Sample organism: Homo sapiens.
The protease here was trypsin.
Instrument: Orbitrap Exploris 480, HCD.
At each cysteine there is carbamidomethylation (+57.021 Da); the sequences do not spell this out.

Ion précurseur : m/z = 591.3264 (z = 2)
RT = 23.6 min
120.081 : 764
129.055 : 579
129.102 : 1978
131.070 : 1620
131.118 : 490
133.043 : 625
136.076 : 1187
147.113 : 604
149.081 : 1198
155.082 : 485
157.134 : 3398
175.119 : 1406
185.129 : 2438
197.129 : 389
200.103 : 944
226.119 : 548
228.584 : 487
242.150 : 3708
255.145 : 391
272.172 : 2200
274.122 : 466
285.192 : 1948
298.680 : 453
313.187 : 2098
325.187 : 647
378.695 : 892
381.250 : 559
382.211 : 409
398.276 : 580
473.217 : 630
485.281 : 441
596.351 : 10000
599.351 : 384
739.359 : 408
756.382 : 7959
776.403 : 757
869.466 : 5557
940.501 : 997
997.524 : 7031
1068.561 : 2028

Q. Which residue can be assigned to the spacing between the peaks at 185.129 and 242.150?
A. The spacing comes out at 57.021. That corresponds to glycine (G), residue mass 57.021.

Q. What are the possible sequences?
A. LAGALCPQVPR
Match confidence: very high

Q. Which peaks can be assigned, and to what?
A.
Imm-C(cam): 133.04
a2: 157.13
y1: 175.12
b2: 185.13
int(VP): 197.13
int(AGA): 200.10
int(PQ): 226.12
b3: 242.15
y2-NH3: 255.15
y2: 272.17
int(LC): 274.12
a4: 285.19
y5 2+: 298.68
b4: 313.19
int(PQV): 325.19
y6 2+: 378.70
y5: 596.35
y6-NH3: 739.36
y6: 756.38
y7: 869.47
y8: 940.50
y9: 997.52
y10: 1068.56